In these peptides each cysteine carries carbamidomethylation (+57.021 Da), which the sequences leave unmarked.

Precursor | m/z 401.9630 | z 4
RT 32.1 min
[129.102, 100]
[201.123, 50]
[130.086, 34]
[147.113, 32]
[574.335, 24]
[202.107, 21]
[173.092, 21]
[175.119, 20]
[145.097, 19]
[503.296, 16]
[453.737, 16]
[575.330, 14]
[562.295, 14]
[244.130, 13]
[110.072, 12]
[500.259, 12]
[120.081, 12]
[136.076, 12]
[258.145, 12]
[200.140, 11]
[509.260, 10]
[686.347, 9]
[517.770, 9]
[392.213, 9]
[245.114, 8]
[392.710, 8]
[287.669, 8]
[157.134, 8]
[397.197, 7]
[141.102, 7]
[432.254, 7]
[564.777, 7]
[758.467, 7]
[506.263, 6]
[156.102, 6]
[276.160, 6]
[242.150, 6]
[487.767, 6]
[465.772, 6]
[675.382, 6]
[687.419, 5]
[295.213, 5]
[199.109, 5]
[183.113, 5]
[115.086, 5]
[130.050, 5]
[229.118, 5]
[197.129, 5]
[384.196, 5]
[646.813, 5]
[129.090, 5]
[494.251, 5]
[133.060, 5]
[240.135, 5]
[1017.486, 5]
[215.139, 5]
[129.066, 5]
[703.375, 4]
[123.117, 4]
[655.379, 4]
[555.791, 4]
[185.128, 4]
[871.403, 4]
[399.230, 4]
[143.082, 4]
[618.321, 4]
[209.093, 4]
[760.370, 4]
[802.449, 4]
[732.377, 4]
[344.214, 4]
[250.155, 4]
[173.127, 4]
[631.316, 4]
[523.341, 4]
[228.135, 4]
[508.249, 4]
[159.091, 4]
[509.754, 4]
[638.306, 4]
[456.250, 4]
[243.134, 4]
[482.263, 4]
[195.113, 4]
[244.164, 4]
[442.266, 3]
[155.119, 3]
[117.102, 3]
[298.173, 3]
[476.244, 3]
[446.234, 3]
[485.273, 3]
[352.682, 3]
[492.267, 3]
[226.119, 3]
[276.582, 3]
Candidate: AKLEEQLRETMEK (firm)
Molecular formula: C67H117N19O24S; Precursor mass error: -0.7 ppm; Explained intensity: 31%; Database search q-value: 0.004; Residues the ladder does not order: A1-K2, R8-E9, T10-M11
Fragment annotation:
129.102 → y1-18
130.086 → y1-17
147.113 → y1
183.113 → b2-17
200.140 → b2
258.145 → y2-18
276.160 → y2
295.213 → b3-18
397.197 → y6^2
442.266 → b4
453.737 → y7^2
508.249 → y4
509.260 → y8-17^2
517.770 → y8^2
638.306 → y10-17^2
646.813 → y10^2

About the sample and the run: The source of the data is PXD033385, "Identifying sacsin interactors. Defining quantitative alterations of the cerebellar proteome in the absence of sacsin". The study's record names Homo sapiens and Mus musculus. The digestion used trypsin. Fragmentation: HCD.